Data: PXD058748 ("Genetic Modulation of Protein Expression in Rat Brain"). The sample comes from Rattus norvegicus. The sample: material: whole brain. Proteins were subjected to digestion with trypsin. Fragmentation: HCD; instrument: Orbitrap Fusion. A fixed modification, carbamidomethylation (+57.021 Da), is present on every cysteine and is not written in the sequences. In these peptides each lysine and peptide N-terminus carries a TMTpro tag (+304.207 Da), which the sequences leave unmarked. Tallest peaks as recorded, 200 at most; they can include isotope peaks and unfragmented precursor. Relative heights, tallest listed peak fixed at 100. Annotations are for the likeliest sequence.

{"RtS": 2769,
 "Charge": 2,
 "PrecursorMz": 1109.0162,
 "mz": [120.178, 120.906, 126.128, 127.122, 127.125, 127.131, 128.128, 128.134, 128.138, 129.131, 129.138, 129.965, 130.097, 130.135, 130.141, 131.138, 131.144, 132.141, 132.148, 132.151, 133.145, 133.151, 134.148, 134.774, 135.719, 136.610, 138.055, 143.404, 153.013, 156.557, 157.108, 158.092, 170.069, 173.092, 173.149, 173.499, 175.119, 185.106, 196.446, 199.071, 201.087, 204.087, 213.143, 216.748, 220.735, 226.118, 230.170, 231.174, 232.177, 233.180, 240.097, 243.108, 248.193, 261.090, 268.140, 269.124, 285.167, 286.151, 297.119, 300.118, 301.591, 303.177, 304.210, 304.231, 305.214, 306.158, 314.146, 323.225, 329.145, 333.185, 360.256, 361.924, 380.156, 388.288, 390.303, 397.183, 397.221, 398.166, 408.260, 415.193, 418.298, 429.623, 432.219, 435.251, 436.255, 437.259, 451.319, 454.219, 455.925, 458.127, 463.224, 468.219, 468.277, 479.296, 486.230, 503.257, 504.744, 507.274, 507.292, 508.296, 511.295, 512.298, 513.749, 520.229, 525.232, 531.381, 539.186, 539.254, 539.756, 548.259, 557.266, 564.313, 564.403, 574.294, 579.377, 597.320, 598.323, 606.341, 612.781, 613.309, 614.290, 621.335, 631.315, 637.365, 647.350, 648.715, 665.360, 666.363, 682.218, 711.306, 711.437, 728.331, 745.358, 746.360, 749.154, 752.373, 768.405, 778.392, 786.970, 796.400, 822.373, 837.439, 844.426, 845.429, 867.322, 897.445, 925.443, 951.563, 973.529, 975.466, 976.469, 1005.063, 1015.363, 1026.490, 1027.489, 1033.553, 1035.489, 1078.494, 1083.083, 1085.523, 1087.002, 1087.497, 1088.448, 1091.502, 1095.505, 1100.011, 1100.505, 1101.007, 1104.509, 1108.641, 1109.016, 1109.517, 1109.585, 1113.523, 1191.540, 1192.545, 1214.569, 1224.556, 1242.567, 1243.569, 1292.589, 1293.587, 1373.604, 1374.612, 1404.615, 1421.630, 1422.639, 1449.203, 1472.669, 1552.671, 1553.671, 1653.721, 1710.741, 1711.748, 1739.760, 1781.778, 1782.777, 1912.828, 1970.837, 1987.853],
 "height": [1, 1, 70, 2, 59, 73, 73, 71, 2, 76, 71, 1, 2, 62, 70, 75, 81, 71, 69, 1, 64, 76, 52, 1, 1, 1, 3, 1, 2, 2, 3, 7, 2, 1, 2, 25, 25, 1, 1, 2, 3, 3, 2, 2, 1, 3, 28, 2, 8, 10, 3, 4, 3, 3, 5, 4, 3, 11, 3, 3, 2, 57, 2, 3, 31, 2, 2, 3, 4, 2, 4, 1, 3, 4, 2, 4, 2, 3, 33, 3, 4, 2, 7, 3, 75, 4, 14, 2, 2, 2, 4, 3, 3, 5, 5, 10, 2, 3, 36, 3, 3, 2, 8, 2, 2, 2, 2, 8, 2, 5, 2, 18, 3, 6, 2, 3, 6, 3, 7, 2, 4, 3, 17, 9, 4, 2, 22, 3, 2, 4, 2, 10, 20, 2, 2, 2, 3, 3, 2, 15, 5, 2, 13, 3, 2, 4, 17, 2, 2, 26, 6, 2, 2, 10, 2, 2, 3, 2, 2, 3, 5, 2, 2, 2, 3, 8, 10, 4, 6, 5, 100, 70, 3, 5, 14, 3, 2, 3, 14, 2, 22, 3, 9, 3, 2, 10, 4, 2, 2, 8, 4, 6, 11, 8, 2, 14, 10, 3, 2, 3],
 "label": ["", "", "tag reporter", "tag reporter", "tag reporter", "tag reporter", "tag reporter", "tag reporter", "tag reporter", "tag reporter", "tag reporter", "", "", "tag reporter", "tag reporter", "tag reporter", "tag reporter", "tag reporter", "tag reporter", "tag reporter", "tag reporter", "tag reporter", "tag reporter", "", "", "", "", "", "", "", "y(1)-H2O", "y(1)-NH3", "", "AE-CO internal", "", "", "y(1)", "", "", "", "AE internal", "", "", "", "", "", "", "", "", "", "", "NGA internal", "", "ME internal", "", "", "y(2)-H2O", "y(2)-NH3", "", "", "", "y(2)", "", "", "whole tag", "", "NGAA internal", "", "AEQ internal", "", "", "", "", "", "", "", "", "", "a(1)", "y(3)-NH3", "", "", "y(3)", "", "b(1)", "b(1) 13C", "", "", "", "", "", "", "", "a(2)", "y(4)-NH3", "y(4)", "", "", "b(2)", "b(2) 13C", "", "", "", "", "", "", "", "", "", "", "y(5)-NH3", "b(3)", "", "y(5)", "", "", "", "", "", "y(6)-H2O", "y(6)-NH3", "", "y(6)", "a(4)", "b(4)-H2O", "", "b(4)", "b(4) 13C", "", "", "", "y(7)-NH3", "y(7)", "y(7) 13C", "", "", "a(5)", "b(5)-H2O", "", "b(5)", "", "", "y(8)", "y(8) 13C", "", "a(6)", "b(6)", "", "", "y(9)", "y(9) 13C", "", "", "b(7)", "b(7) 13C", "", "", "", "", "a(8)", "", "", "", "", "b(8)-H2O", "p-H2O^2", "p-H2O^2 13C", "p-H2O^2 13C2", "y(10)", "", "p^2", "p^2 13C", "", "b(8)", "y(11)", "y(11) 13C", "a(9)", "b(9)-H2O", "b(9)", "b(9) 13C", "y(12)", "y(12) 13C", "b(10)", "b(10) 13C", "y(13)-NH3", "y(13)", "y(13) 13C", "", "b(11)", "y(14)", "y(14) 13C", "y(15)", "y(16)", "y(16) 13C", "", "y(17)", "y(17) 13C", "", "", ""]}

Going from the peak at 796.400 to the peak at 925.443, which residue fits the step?
The observed gap, 129.043, agrees with the residue mass of glutamate (E), 129.043.

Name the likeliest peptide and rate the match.
MAGTMETSEMVNGAAEQR
Posterior probability: 99%

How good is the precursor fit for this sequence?
-0.8 ppm, based on a calculated m/z of 1109.0171.

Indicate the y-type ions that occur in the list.
y1, y2, y3, y4, y5, y6, y7, y8, y9, y10, y11, y12, y13, y14, y15, y16 and y17.

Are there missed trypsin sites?
None were missed.

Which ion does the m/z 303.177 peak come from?
For m/z 303.177, the assignment is y(2): the last 2 residues (QR), charge 1+.